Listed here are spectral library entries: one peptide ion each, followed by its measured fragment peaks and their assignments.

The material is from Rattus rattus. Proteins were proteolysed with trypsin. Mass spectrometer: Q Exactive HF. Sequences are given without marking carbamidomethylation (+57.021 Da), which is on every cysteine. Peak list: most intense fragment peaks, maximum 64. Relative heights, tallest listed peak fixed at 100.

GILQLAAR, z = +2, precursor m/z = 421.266
69.071 2
70.066 10
71.983 1
72.081 5
74.061 2
74.837 2
75.056 8
79.332 1
84.045 4 Imm-Q-NH3
84.081 6
86.097 100 Imm-L/I
95.477 2
95.563 1
101.071 5 Imm-Q
110.533 2
112.204 2
115.086 2 internal AA-CO
116.071 2
120.081 5
129.102 5
131.118 9
131.128 1
136.076 4
143.081 3 internal AA
143.118 54 a2
151.177 2
157.133 2
158.092 5 y1-NH3
171.113 13 b2
175.119 21 y1
185.164 2
197.128 3
206.127 2
214.155 4 internal LQ-CO
225.122 3
229.129 5 y2-NH3
242.150 15 internal LQ
246.155 4 y2
270.665 4
282.156 2
284.197 2 b3
286.940 2
300.166 4 y3-NH3
317.192 12 y3
342.902 3
355.232 2 internal ILQ
430.277 32 y4
467.197 2
540.325 3
541.308 10 y5-NH3
558.336 20 y5
559.851 2
665.222 2
671.419 19 y6
743.044 2
Reliability: 0.99

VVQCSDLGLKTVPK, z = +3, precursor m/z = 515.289
110.071 7
116.071 4
117.103 9
120.081 7
128.082 4
129.066 27
129.102 65 y1-H2O
130.086 14 y1-NH3
133.043 6 Imm-C(cam)
136.076 3
146.092 9
147.113 25 y1
157.061 4
171.149 94 a2
173.128 3 internal TV-CO
175.118 4
181.060 5
199.144 19 b2
201.123 5 internal TV
209.105 4
211.107 6
226.154 22 y2-H2O
227.138 3 y2-NH3
228.134 9 internal VQ
243.092 4
244.075 12
244.165 100 y2
248.069 4 internal CS
272.070 16
289.097 7 internal QC
329.217 6 internal KTV
343.234 8 y3
345.087 5 internal CSD-H2O
363.096 11 internal CSD
373.171 7 internal SDLG
428.287 8 y8++
473.144 12
474.129 12
476.177 4
481.313 8
486.256 5
493.242 4
499.324 9
529.317 6 y10++
572.376 6 y5
587.209 5
594.395 5
612.401 5
643.248 5
644.234 11
664.355 7 y12-H2O++
664.843 4 y12-NH3++
677.370 6
685.458 3 y6
715.398 5
742.480 14 y7
756.328 5
796.461 5
884.427 5
956.488 3
968.442 4
974.491 4
1067.516 5
1293.943 3
Reliability: 0.99

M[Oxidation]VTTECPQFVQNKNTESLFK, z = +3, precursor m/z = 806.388
171.076 8
175.106 6 internal TT-CO
176.321 4
183.112 18 b2-CH4SO
185.092 12 internal TT-H2O
187.655 4
198.087 4
198.123 4 internal PQ-CO
203.102 7 internal TT
219.116 100 a2
219.148 7
226.118 38 internal PQ
231.097 6 internal TE
243.145 6 internal NK
247.110 30 b2
250.119 4
262.086 5 internal EC-CO
284.160 13 b3-CH4SO
290.080 5 internal EC
294.180 32 y2
312.157 4
314.134 9 internal TTE-H2O
332.144 7 internal TTE
345.189 4
348.158 10 b3
349.169 4
369.120 4
373.189 27 internal PQF
386.150 16 internal CPQ
391.126 4 internal TEC
431.194 5 b4-H2O
436.214 4
444.260 7
452.724 4
452.742 2
452.792 4
472.258 8 internal PQFV
492.179 5 internal TTEC
494.299 15 y4
505.219 4
548.762 5
553.048 4
674.292 6
724.396 7 y6
831.930 5 y14-NH3++
838.437 11 y7
840.443 14 y14++
1080.566 14 y9
1191.601 11 y10-NH3
1208.638 8 y10
1209.626 5
1214.170 6
1307.706 9 y11
1454.747 7 y12
1662.843 8 y14-NH3
1679.869 12 y14
Reliability: 0.99

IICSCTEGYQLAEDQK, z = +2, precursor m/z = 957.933
133.042 56 Imm-C(cam)
147.113 18 y1
199.181 100 a2
206.207 16
227.175 44 b2
242.656 18
248.070 20 internal CS
257.161 25 y2-H2O
258.144 18 y2-NH3
275.172 38 y2
346.175 16
390.199 31 y3
519.248 30 y4
554.258 17
590.276 39 y5
703.360 34 y6
1051.515 25 y9
1524.380 19
1701.072 26
Reliability: 0.99